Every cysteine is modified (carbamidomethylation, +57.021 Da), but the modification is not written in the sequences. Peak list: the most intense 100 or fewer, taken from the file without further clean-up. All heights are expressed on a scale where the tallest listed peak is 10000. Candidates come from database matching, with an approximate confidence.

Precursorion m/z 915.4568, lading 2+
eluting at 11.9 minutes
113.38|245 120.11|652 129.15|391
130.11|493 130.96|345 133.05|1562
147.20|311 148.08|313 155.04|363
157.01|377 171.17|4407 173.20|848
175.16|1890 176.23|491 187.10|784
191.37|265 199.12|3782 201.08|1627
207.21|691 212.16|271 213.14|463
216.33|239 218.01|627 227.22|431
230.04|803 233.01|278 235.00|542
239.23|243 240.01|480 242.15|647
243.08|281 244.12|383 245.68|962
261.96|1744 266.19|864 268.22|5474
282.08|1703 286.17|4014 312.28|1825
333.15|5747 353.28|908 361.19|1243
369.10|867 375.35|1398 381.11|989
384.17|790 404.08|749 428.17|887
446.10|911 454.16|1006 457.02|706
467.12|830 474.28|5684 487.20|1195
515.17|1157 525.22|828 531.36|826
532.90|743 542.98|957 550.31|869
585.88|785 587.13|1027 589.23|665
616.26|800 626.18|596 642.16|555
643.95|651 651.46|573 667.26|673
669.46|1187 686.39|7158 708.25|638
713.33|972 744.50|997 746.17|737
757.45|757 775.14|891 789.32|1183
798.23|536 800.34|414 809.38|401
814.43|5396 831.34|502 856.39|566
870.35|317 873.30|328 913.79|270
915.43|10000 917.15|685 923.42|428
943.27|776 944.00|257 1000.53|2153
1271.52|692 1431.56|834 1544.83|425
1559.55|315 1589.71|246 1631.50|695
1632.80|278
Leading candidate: VVSLCGDVGEGAPDVLSR 99%
Modifications: only the fixed ones; Chemical formula: C76H128N22O28S; Backbone bonds with an ion: 14 of 17; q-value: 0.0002; Neutral mass: 1828.899 Da
Peak annotations: 157.01 is y1-H2O, 171.17 is a2, 175.16 is y1, 199.12 is b2, 244.12 is y2-H2O, 268.22 is b3-H2O, 286.17 is b3, 375.35 is y3, 474.28 is y4, 531.36 is a5, 550.31 is y11²⁺, 589.23 is y5, 616.26 is b6, 686.39 is y6, 713.33 is b7-H2O, 757.45 is y7, 814.43 is y8, 1000.53 is y10, 1271.52 is y13, 1431.56 is y14, 1544.83 is y15

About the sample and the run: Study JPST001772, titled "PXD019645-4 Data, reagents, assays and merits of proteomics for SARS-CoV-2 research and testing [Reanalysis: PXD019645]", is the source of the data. enzyme=trypsin. The mass spectrometer used for acquisition was Orbitrap Fusion Lumos. Low-resolution MS/MS; allow 0.5 m/z on fragment masses.